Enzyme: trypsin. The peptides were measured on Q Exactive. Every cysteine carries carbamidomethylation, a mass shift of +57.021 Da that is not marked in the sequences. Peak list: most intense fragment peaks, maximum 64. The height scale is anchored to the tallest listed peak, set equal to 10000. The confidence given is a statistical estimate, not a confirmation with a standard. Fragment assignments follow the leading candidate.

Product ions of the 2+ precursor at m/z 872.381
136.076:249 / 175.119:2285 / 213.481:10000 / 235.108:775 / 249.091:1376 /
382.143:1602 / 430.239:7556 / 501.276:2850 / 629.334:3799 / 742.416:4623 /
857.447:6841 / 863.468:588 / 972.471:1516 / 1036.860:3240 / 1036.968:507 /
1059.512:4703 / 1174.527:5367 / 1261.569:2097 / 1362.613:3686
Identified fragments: 175.119 y(1)+; 430.239 y(4)+; 501.276 y(5)+; 629.334 y(7)+; 742.416 y(8)+; 857.447 y(9)+; 972.471 y(10)+; 1059.512 y(11)+; 1174.527 y(12)+; 1261.569 y(13)+; 1362.613 y(14)+; 235.108 b(2)+; 382.143 b(3)+; 249.091 internal M(ox)T; 136.076 immonium Y
Best hit: YAM(ox)TSN(deam)SDN(deam)LGAAPSAR (confidence 99%)
Chemical formula: C70H110N20O30S; Monoisotopic mass: 1742.7417 Da; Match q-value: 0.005; Observed mass: 1742.747 Da